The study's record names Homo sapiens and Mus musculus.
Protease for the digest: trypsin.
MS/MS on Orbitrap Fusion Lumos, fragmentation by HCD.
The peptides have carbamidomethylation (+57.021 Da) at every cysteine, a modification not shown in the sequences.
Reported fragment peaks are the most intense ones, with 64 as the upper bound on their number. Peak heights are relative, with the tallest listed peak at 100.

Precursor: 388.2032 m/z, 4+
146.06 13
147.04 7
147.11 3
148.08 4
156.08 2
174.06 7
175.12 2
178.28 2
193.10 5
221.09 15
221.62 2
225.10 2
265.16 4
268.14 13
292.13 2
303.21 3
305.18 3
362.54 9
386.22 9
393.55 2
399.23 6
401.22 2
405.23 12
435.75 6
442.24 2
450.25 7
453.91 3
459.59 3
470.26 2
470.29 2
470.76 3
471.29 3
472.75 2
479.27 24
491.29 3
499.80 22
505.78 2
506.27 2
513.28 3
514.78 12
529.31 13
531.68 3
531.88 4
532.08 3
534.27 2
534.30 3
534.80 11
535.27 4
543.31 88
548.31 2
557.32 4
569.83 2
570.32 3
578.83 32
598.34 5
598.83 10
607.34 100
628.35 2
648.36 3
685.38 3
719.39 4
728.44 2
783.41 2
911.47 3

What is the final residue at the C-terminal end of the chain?
That is lysine (K).

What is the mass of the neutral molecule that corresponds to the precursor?
A neutral mass of 1548.784 Da follows from (m/z − 1.00728) × 4.

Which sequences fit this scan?
(ac)-MYGASGGRAKPERK
Match confidence: almost certain

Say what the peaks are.
146.06 a1; 147.11 y1; 174.06 b1; 193.10 internal YG-CO; 221.09 internal YG; 265.16 y4(2+); 292.13 internal YGA; 303.21 y2; 362.54 y10(3+); 386.22 y11(3+); 405.23 y12(3+); 459.59 y13(3+); 471.29 y8(2+); 491.29 y9-NH3(2+); 499.80 y9(2+); 529.31 y4; 534.80 y10-NH3(2+); 543.31 y10(2+); 569.83 y11-H2O(2+); 570.32 y11-NH3(2+); 578.83 y11(2+); 598.34 y12-H2O(2+); 598.83 y12-NH3(2+); 607.34 y12(2+); 728.44 y6
Probably co-isolated: TREFLAHSAK [z=3] - 305.18 y3; 442.24 y4; 513.28 y5; 534.27 b4